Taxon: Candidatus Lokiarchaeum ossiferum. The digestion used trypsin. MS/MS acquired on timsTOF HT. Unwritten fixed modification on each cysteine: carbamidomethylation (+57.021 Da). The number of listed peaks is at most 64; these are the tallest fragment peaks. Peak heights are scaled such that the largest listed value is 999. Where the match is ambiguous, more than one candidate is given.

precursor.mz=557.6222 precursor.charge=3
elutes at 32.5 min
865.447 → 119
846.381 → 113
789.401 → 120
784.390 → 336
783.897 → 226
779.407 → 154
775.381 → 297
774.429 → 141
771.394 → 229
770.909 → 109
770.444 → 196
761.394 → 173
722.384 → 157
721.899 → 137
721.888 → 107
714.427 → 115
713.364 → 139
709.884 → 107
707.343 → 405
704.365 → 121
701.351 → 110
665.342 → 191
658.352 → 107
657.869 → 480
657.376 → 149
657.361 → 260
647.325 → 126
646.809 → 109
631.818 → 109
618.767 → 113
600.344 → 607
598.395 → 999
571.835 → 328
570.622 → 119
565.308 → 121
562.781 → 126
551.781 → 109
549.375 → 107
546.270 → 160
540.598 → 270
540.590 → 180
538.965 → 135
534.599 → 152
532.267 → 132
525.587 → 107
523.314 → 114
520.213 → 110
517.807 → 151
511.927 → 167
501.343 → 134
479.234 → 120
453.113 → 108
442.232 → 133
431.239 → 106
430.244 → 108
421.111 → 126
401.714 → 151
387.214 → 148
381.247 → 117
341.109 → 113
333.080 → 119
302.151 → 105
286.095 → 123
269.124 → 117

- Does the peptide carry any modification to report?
  No modification to report.

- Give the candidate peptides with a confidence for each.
  NNENGPFKGDPALVAK (0.99)

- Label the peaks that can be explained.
  269.12  internal NGP
302.15  internal GPF
341.11  b3-NH3
430.24  internal GPFK
501.34  y5
523.31  y10²⁺
571.84  y11²⁺
598.40  y6
600.34  y12²⁺
657.36  y13²⁺
721.89  y14²⁺
722.38  y14²⁺ isotope
770.44  y8

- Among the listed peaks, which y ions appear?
  y5, y6, y8, y10, y11, y12, y13 and y14.

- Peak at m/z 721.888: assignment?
  For m/z 721.888, the assignment is y14²⁺: the last 14 residues (ENGPFKGDPALVAK), charge 2+.